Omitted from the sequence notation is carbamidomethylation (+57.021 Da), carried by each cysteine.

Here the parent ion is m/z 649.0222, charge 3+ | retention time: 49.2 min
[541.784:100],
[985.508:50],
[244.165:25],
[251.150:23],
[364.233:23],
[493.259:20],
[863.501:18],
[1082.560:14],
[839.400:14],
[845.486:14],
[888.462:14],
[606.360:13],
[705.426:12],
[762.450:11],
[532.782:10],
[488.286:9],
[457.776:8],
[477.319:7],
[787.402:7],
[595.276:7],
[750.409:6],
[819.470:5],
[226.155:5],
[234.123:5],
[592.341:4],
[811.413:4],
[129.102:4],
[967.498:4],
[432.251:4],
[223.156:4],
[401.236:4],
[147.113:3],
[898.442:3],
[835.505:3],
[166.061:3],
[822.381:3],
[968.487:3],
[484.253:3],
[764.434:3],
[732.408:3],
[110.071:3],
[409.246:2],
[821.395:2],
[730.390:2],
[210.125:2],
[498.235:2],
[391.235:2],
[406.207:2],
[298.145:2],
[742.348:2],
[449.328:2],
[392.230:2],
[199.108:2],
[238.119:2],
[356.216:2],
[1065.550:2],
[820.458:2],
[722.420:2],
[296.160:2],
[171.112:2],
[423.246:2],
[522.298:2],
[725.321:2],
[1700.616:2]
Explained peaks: y1 +K = 147.113; y2 +P = 244.165; y3 +F = 391.235; y4 +P = 488.286; y6 +NQ = 730.390; y7 +G = 787.402; y8 +T = 888.462; y9 +P = 985.508; y9 2+ = 493.259; y10 +P = 1082.560; y10 2+ = 541.784; b2 +LH = 251.150; b3 +I = 364.233; b4 +I = 477.319; b5 +E = 606.360; b6 +V = 705.426; b7 +G = 762.450; b8 +T = 863.501; b8 2+ = 432.251; y1-H2O = 129.102; y2-H2O = 226.155; y9-H2O = 967.498; y9-NH3 = 968.487; y9-H2O 2+ = 484.253; y10-NH3 = 1065.550; y10-H2O 2+ = 532.782; b8-H2O = 845.486; b8-H2O 2+ = 423.246; a2 = 223.156; a8 = 835.505; int TP-CO = 171.112; int TP = 199.108; int TPP = 296.160; int IIE = 356.216; imm(H) = 110.071
Assignment: LHIIEVGTPPTGNQPFPK (99%)
Mods: none; Precursor mass error: -1.1 ppm; Bond coverage: 15 of 17; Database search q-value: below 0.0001; Residues the ladder does not order: L1-H2, N13-Q14

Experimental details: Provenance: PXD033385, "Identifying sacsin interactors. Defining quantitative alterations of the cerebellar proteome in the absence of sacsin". Species listed for the study: Homo sapiens and Mus musculus. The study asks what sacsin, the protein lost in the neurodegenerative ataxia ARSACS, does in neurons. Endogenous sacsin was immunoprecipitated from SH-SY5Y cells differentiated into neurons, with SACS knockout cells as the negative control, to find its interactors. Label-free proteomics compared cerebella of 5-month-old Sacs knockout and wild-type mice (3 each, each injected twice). The protease used was trypsin. Fragmentation by HCD.